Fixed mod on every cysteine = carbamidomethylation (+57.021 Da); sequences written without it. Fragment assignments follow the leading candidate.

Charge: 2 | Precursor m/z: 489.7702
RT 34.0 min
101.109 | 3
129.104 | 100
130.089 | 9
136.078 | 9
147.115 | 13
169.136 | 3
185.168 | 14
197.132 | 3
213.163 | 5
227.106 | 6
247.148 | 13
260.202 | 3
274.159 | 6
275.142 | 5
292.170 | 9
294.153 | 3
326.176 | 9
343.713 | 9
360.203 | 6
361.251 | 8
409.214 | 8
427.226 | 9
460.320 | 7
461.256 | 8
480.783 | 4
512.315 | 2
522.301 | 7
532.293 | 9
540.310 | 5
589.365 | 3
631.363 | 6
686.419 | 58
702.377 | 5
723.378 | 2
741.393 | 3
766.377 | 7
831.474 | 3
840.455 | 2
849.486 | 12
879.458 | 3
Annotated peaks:
* 147.115 = y1
* 294.153 = y2
* 766.377 = y6
* 879.458 = y7
* 213.163 = b2
* 129.104 = y1-18
* 130.089 = y1-17
* 702.377 = y6-64
* 185.168 = a2
* 101.109 = imm(K)
Match: VLEETLM[+15.9949]K, probable, 90%
Precursor mass error: +15.8 ppm | Explained intensity: 41% | Bonds covered: 4 of 7 | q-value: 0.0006 | Source protein: ATP-dependent DNA helicase (pcrA, A0A2X0S2N2) | Location: 364-371 | Taxon: Brochothrix thermosphacta | Order not fixed by the main ion series: E3-L6
Another precursor seems to contribute: KYPEVTIK, charge 2, m/z 489.29; its peaks: y2 260.202, b2 292.170, y3 361.251, y4 460.320, y5 589.365, y6 686.419, b7 831.474, y7 849.486

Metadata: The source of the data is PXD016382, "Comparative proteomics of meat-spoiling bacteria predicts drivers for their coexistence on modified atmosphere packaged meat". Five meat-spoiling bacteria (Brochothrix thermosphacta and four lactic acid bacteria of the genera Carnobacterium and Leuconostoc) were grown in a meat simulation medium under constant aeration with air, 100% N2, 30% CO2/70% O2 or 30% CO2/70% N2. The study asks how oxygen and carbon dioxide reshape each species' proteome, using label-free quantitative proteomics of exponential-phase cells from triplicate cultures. Sample conditions: material: bacterial cells; medium: meat simulation medium; time: exponential growth phase. Proteins were subjected to digestion with trypsin. The mass spectrometer used was Q Exactive HF-X, with HCD as the fragmentation method.